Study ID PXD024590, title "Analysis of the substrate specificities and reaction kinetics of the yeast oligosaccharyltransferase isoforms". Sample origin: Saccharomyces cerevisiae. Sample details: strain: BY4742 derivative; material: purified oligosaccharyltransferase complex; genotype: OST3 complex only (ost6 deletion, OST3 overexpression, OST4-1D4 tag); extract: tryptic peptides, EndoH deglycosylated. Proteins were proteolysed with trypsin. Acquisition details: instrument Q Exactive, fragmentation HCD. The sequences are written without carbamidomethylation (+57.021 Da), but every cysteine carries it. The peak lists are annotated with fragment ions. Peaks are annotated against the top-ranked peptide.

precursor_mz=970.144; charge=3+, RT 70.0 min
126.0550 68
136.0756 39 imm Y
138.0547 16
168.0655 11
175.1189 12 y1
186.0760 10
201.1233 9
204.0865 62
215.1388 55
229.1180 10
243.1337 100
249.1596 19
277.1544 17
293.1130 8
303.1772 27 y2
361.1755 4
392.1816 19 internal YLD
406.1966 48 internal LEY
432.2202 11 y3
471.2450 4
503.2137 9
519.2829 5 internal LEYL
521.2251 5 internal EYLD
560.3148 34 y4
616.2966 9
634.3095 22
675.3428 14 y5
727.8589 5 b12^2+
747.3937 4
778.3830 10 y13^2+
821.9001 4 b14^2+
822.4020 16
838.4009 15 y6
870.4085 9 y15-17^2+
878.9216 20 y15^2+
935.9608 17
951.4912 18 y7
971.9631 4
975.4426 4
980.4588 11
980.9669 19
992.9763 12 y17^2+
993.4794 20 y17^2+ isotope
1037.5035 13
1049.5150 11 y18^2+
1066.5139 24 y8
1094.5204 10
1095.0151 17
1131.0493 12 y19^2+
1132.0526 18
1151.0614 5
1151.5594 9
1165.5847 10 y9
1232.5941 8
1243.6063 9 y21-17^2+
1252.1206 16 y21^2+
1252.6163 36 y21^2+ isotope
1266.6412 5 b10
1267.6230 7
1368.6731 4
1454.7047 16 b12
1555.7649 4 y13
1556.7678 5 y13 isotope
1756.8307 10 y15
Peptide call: NYKLEYLDINSTSTTVDLYDKEQR
ID confidence: 99%
Calculated mass: 2907.4138 Da
Share of listed intensity explained: 45%
Bond coverage: 18 of 23
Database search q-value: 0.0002